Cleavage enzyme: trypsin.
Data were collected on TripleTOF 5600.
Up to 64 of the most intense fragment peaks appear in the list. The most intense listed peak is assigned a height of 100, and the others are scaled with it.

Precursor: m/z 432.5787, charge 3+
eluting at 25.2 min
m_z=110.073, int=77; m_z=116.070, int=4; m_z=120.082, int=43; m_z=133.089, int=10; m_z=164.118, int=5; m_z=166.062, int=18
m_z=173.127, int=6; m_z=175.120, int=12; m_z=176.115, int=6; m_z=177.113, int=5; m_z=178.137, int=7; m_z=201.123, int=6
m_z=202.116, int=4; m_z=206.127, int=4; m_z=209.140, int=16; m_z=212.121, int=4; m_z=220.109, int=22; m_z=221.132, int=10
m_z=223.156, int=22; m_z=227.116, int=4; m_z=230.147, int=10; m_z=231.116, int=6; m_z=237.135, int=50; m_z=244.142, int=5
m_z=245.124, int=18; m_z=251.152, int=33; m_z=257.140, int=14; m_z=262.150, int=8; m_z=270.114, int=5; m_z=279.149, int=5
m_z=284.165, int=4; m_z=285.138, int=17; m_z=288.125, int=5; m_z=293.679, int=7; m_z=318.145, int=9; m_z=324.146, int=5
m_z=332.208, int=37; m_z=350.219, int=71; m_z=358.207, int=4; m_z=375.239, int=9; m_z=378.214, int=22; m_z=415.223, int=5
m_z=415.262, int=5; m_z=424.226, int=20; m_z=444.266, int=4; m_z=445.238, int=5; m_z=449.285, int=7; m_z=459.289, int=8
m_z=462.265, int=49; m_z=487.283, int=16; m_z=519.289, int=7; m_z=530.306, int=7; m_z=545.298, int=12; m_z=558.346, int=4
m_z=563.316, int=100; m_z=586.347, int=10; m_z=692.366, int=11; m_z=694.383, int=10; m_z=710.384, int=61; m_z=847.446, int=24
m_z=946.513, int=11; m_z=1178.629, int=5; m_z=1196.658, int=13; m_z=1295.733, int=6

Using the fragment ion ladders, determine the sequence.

The precursor has m/z 432.5787 and charge 3+, which gives a neutral mass of 1294.714 Da.

y series read C-terminus first; origin at water plus a proton (19.018):
y1 175.120: +156.102 = R
y2 262.150: +87.030 = S
y3 375.239: +113.089 = L/I
y4 462.265: +87.026 = S
y5 563.316: +101.051 = T
y6 710.384: +147.068 = F
y7 847.446: +137.062 = H
y8 946.513: +99.067 = V
y10 1196.658: +250.145 = a gap that fits H + L/I (order open)
From the final y ion to the whole peptide (MH+): 99.06 = V

b series (read from the N-terminus; start 1.007, a proton):
b2 237.135: +236.128 = a gap that fits H + V (order open)
b3 350.219: +113.084 = L/I
b4 449.285: +99.066 = V
b5 586.347: +137.062 = H

From b 237.135, y 1196.658 and the neutral mass: 137.06 = H

The peptide VHLVHFTSLSR is the match, with a theoretical mass of 1294.715 Da. The masses do not tell L from I, so that choice is not read from the ladders.

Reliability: 0.99
What each peak is:
  563.316 y5
  110.073 imm. H
  350.219 b3
  710.384 y6
  237.135 b2
  462.265 y4
  120.082 imm. F
  332.208 b3-H2O
  251.152 HL internal
  847.446 y7
  223.156 HL-CO internal
  424.226 y7 2+
  245.124 y2-NH3
  209.140 a2
  1196.658 y10
  175.120 y1
  545.298 y5-H2O
  946.513 y8
  692.366 y6-H2O
  586.347 b5
  375.239 y3
  262.150 y2
  293.679 b5 2+
  449.285 b4
  530.306 y9 2+
  201.123 SL internal
  173.127 SL-CO internal
  1295.733 prec
  415.223 y7-H2O 2+
  445.238 y4-NH3
  244.142 y2-H2O
  358.207 y3-NH3